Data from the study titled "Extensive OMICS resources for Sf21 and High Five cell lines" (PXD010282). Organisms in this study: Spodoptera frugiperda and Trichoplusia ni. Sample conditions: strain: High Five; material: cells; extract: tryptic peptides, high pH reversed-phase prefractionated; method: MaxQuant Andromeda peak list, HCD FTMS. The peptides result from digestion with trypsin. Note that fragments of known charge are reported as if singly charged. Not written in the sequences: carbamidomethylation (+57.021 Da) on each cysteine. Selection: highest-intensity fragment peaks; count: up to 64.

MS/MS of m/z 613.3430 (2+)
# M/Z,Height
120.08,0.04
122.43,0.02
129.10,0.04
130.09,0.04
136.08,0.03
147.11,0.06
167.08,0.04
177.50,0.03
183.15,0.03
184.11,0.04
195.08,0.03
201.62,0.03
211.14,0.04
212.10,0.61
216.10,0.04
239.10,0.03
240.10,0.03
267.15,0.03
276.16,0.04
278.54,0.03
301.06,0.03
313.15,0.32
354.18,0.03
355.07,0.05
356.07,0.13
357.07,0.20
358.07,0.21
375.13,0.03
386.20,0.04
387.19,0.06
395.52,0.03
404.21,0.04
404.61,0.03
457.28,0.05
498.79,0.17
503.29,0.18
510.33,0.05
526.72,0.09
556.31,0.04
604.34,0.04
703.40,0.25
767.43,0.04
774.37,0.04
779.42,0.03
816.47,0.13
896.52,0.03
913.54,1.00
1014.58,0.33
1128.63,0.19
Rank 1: PNTPLSLVQEK
P(correct): 0.99
Precursor error: +0.0 ppm | Share of listed intensity explained: 76% | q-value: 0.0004 | Specificity: one end was not made by the enzyme | Order not fixed by the main ion series: S6-L7
Peak labels: y1+ 147.11; y2+ 276.16; y3+ 404.21; y4+ 503.29; y6+ 703.40; y7+ 816.47; y8+ 913.54; y8++ 457.28; y9+ 1014.58; y10+ 1128.63; b2+ 212.10; b3+ 313.15; y1-H2O+ 129.10; y1-NH3+ 130.09; y3-H2O+ 386.20; y3-NH3+ 387.19; y8-NH3+ 896.52; y9-H2O++ 498.79; y10-NH3++ 556.31; b2-NH3+ 195.08; a2+ 184.11; p-H2O++ 604.34; internal PL-CO 183.15; internal PL 211.14; internal NT 216.10; internal PLSLV 510.33